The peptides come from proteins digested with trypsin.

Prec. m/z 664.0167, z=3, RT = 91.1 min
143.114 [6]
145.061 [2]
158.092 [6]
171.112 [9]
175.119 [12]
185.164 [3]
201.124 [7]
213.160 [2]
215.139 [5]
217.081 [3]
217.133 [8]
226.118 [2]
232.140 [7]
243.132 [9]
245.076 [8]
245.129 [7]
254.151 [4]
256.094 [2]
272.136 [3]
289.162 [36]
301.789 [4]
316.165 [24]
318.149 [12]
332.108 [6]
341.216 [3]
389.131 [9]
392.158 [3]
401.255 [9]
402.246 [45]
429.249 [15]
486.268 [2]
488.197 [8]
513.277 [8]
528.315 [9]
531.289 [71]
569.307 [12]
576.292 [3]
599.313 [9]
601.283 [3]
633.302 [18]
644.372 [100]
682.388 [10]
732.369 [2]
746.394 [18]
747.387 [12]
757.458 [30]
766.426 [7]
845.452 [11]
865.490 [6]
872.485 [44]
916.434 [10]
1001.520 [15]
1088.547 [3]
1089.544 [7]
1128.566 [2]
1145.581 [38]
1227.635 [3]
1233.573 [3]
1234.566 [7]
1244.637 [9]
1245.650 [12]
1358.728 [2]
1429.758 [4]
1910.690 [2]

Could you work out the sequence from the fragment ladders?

From precursor m/z 664.0167 and charge 3+, the neutral mass comes to 1989.028 Da.

y-ion series, C-terminus onward, starting at 19.018 (water plus a proton):
y1 175.119: +156.101 = R
y2 232.140: +57.021 = G
y3 289.162: +57.022 = G
y4 402.246: +113.084 = L/I
y5 531.289: +129.043 = E
y6 644.372: +113.083 = L/I
y7 757.458: +113.086 = L/I
y8 872.485: +115.027 = D
y9 1001.520: +129.035 = E
y10 1088.547: +87.027 = S
y11 1145.581: +57.034 = G
y12 1244.637: +99.056 = V
From the last y ion to the intact peptide (MH+): 745.40 = an unresolved gap

Take a proton (1.007) as the start and read the b series from the N-terminus:
b2 171.112: +170.105 = a gap consistent with A + V, or G + L/I
b3 318.149: +147.037 = M(+15.99)
b 633.302: +315.153 = an unresolved gap
b 746.394: +113.092 = L/I
b 845.452: +99.058 = V
b 1233.573: +388.121 = an unresolved gap

From these steps alone: [170.105]M[+15.9949][315.153]LVGSEDLLELGGR. L = Leu or Ile.

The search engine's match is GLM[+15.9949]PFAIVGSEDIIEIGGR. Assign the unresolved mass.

Gap 170.105 -> GL (170.106)
Gap 315.153 -> PFA (315.158)
The whole peptide comes to 1989.024 Da, against 1989.028 measured.

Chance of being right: 0.99
Fragment matches: 175.119 -> y1 | 232.140 -> y2 | 289.162 -> y3 | 402.246 -> y4 | 531.289 -> y5 | 644.372 -> y6 | 757.458 -> y7 | 872.485 -> y8 | 1001.520 -> y9 | 1088.547 -> y10 | 1145.581 -> y11 | 1244.637 -> y12 | 171.112 -> b2 | 318.149 -> b3 | 633.302 -> b6 | 746.394 -> b7 | 845.452 -> b8 | 1233.573 -> b12 | 158.092 -> y1-17 | 272.136 -> y3-17 | 513.277 -> y5-18 | 1128.566 -> y11-17 | 1227.635 -> y12-17 | 254.151 -> b3-64 | 569.307 -> b6-64 | 682.388 -> b7-64 | 145.061 -> GS internal | 185.164 -> IV-28 internal | 213.160 -> IV internal | 215.139 -> IE-28 internal | 217.081 -> SE internal | 217.133 -> PF-28 internal | 243.132 -> IE internal | 245.076 -> ED internal | 245.129 -> PF internal | 316.165 -> PFA internal | 332.108 -> SED internal | 341.216 -> AIVG internal | 389.131 -> GSED internal | 429.249 -> PFAI internal | 528.315 -> PFAIV internal | 1245.650 -> y12 iso1